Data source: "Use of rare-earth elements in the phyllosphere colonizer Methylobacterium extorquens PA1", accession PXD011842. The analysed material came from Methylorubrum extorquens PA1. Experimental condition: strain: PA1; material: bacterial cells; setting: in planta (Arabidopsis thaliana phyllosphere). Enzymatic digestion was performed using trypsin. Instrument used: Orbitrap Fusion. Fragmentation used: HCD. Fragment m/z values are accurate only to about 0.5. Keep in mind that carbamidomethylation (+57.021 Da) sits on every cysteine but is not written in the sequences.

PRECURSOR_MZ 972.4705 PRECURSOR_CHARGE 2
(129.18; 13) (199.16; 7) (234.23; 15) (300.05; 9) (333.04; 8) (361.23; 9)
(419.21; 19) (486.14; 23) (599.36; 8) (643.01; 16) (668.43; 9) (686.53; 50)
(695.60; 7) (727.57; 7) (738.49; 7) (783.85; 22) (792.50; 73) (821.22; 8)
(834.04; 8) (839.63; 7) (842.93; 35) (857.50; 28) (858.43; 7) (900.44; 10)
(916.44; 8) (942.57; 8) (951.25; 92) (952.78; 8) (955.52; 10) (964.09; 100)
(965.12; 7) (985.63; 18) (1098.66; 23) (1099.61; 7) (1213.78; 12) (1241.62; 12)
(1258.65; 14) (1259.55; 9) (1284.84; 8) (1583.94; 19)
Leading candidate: [Carbamyl]-TDTPSDADLKGNPGIGQSK (75%)
Measured neutral mass: 1942.926 Da
Annotation:
y1-H2O: 129.18
y2: 234.23
b3: 361.23
y4: 419.21
y13 2+: 643.01
y7-H2O: 668.43
y7: 686.53
y16 2+: 792.50
y17-H2O 2+: 834.04
y9-H2O: 839.63
y17 2+: 842.93
y9: 857.50
y9 iso1: 858.43
y18 2+: 900.44
y10: 985.63
y11: 1098.66
y11 iso1: 1099.61
y12: 1213.78
b12-NH3: 1241.62
b12: 1258.65
b12 iso1: 1259.55
y13: 1284.84
y16: 1583.94